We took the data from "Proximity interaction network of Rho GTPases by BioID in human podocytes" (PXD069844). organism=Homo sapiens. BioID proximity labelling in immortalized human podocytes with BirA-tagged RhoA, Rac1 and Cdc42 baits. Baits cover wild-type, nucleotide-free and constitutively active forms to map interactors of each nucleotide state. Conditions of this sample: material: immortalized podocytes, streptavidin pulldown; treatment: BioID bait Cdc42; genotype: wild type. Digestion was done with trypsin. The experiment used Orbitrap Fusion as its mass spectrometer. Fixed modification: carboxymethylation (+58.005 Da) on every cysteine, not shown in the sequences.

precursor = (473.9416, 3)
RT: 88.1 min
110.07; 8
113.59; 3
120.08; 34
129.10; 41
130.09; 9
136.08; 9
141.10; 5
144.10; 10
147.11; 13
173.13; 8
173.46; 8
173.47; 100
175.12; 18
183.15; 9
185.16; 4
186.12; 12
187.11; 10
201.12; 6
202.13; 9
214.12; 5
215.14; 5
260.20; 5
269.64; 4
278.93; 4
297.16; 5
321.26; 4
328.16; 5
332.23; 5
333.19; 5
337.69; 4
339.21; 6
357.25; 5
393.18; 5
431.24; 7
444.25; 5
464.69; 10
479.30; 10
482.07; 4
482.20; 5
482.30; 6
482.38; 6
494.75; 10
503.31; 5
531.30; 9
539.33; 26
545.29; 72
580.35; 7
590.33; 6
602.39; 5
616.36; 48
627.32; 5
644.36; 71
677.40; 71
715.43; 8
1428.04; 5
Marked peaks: immonium F 120.08, y1-H2O 129.10, y1-NH3 130.09, y1 147.11, y3 332.23, internal-FGK 333.19, y6 2+ 339.21, b3 431.24, y4 479.30, internal-PTFGK 531.30, b4 545.29, y5 580.35, a5 616.36, b5-NH3 627.32, b5 644.36, y6 677.40
Assignment: [Formyl]-RFVNVVPTFGKK
ID confidence: 0.80
Neutral mass: 1418.803 Da